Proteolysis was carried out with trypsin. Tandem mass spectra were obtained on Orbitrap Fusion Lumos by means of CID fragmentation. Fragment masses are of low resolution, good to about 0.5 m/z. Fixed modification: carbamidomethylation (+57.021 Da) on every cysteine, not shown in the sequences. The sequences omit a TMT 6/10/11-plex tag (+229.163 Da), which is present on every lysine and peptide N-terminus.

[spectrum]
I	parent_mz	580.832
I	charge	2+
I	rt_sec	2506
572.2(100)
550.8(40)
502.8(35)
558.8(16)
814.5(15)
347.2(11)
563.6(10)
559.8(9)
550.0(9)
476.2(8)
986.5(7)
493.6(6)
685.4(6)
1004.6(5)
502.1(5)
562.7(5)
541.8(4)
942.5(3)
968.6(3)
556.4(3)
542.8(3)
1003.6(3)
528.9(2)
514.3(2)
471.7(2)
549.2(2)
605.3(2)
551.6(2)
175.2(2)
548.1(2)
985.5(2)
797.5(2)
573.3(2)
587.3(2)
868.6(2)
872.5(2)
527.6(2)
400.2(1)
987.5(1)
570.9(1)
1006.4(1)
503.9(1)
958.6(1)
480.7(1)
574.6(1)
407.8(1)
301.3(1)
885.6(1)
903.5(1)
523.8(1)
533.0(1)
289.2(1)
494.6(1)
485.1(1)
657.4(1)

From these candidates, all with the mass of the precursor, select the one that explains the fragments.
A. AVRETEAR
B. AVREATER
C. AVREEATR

Option C, AVREEATR. How many b and y ions match? 9 for A, 9 for B and 13 for C.

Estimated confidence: secure
Ions assigned: y1 175.2, y3 347.2, y4 476.2, b3 556.4, precursor-H2O++ 572.2, y5 605.3, b4 685.4, b5 814.5, b7-H2O 968.6, b7 986.5, b7 iso1 987.5